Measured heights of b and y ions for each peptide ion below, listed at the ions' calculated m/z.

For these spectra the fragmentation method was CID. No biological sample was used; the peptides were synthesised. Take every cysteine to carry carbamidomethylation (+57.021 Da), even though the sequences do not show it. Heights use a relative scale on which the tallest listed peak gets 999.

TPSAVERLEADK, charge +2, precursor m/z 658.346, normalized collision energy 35
199.108=111 = b2
262.140=333 = y2
286.140=111 = b3
333.177=592 = y3
357.177=185 = b4
371.198=37 = b7^2+
430.727=74 = y7^2+
456.245=185 = b5
462.219=111 = y4
480.261=37 = y8^2+
492.261=74 = b9^2+
515.780=111 = y9^2+
527.780=111 = b10^2+
559.296=962 = y10^2+
575.304=185 = y5
585.288=629 = b6
607.822=925 = y11^2+
731.405=407 = y6
741.389=222 = b7
854.473=222 = b8
860.447=481 = y7
959.516=370 = y8
983.516=999 = b9
1030.553=185 = y9
1054.553=444 = b10
1117.585=333 = y10
1169.580=962 = b11

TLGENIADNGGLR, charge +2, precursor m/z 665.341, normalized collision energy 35
215.139=50 = b2
272.160=20 = b3
288.203=20 = y2
345.224=20 = y3
401.203=60 = b4
402.246=90 = y4
465.244=20 = y9^2+
515.246=40 = b5
516.289=170 = y5
558.276=220 = y11^2+
614.818=50 = y12^2+
628.330=230 = b6
631.316=290 = y6
699.367=50 = b7
702.353=999 = y7
814.394=70 = b8
815.437=200 = y8
928.437=20 = b9
929.480=270 = y9
1058.522=40 = y10
1115.544=410 = y11
1155.564=20 = b12

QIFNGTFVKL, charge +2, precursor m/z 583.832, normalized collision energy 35
242.150=300 = b2
260.197=899 = y2
359.265=100 = y3
463.261=300 = y8^2+
503.261=100 = b4
506.334=500 = y4
518.285=999 = b9^2+
519.803=200 = y9^2+
560.283=200 = b5
664.403=400 = y6
778.446=400 = y7
907.467=400 = b8
925.514=699 = y8

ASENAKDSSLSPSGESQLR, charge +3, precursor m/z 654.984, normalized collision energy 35
288.119=40 = b3
402.162=20 = b4
416.262=30 = y3
437.225=999 = y8^2+
473.199=60 = b5
480.741=380 = y9^2+
502.238=70 = b10^2+
503.294=80 = y4
537.283=270 = y10^2+
545.754=280 = b11^2+
594.281=50 = b12^2+
601.294=20 = b6
632.336=50 = y5
637.797=120 = b13^2+
689.358=150 = y6
716.321=20 = b7
730.829=70 = b15^2+
745.876=30 = y14^2+
774.345=30 = b16^2+
776.390=140 = y7
781.394=10 = y15^2+
803.353=30 = b8
838.416=100 = y16^2+
873.442=619 = y8
890.385=50 = b9
894.916=40 = b18^2+
902.937=30 = y17^2+
960.474=150 = y9
1003.469=210 = b10
1073.559=30 = y10
1090.501=440 = b11

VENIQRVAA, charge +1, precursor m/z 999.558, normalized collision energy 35
343.161=50 = b3
416.262=20 = y4
456.245=40 = b4
544.320=30 = y5
584.304=30 = b5
657.404=50 = y6
740.405=350 = b6
771.447=999 = y7
839.473=80 = b7
910.510=290 = b8

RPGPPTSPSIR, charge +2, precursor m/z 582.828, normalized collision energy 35
175.119=333 = y1
254.161=266 = b2
288.203=133 = y2
311.183=133 = b3
427.740=266 = y8^2+
439.230=67 = b9^2+
472.288=200 = y4
495.772=133 = b10^2+
504.777=266 = y10^2+
559.320=200 = y5
606.336=133 = b6
693.368=333 = b7
757.420=133 = y7
854.473=200 = y8
877.453=400 = b9
911.495=400 = y9
990.537=932 = b10
1008.547=999 = y10

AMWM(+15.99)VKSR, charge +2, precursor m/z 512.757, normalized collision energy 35
175.119=90 = y1
203.085=40 = b2
245.161=20 = y4^2+
262.151=180 = y2
318.679=40 = y5^2+
389.164=80 = b3
390.246=170 = y3
411.718=999 = y6^2+
477.238=210 = y7^2+
489.314=220 = y4
536.200=100 = b4
635.268=100 = b5
636.350=240 = y5
763.363=50 = b6
822.429=340 = y6
850.395=40 = b7